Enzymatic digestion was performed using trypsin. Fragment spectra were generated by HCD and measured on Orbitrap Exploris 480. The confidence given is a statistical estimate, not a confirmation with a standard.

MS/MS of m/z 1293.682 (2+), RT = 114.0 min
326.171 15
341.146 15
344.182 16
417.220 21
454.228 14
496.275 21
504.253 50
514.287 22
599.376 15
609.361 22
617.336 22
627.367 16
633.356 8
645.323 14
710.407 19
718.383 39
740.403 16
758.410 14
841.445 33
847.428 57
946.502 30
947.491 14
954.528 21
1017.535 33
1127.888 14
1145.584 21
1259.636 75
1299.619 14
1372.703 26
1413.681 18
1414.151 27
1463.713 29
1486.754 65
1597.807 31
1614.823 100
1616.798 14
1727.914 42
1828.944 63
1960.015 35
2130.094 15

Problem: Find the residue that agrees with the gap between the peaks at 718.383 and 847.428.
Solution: That is a gap of 129.045, so it matches glutamate (E) (residue mass 129.043).

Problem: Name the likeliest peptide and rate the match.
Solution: LTELGLMTIQNINQAVETLSGGQR
Confidence: 0.99

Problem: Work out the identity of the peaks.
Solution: 326.171 -> b3-H2O, 344.182 -> b3, 417.220 -> y4, 496.275 -> b5-H2O, 504.253 -> y5, 514.287 -> b5, 599.376 -> a6, 609.361 -> b6-H2O, 617.336 -> y6, 627.367 -> b6, 718.383 -> y7, 740.403 -> b7-H2O, 758.410 -> b7, 841.445 -> b8-H2O, 847.428 -> y8, 946.502 -> y9, 954.528 -> b9-H2O, 1017.535 -> y10, 1145.584 -> y11, 1259.636 -> y12, 1372.703 -> y13, 1486.754 -> y14, 1597.807 -> y15-NH3, 1614.823 -> y15, 1727.914 -> y16, 1828.944 -> y17, 1960.015 -> y18, 2130.094 -> y20